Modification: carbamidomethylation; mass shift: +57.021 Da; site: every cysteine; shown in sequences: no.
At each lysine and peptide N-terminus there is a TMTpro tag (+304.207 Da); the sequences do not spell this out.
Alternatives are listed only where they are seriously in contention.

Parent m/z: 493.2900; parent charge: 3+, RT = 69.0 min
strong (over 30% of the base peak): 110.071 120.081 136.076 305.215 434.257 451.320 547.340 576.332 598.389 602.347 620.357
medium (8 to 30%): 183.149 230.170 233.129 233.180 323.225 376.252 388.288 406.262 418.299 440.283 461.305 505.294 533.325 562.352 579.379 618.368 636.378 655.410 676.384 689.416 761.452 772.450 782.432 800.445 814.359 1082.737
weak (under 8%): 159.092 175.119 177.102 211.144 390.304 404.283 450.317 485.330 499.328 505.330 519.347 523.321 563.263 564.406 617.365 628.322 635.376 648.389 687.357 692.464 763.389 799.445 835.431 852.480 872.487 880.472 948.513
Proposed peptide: EVSPYFK
Match confidence: 99%
Modified residues: only the fixed ones
Theoretical neutral mass: 1476.8474 Da
Cleavages seen: 6 of 6
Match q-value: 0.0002
Protein match: Alpha-1-syntrophin (Snta1, A0A8J8Y1B9)
Order taken from the database: none
Interpreted peaks: 451.320: y(1) | 598.389: y(2) | 761.452: y(3) | 434.257: b(1) | 533.325: b(2) | 620.357: b(3) | 880.472: b(5) | 602.347: b(3)-H2O | 406.262: a(1) | 505.330: a(2) | 852.480: a(5) | 120.081: imm F | 136.076: imm Y | 305.215: whole tag

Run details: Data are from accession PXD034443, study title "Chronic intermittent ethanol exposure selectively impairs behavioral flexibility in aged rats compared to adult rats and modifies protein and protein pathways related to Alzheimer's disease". Species: Rattus norvegicus. The sample: material: hippocampus; time: young adult (8 weeks old at start); tmt mix: ethanol gavage and water gavage rats; fraction: 6. Enzyme used for proteolysis: trypsin. For these measurements the instrument was Q Exactive HF.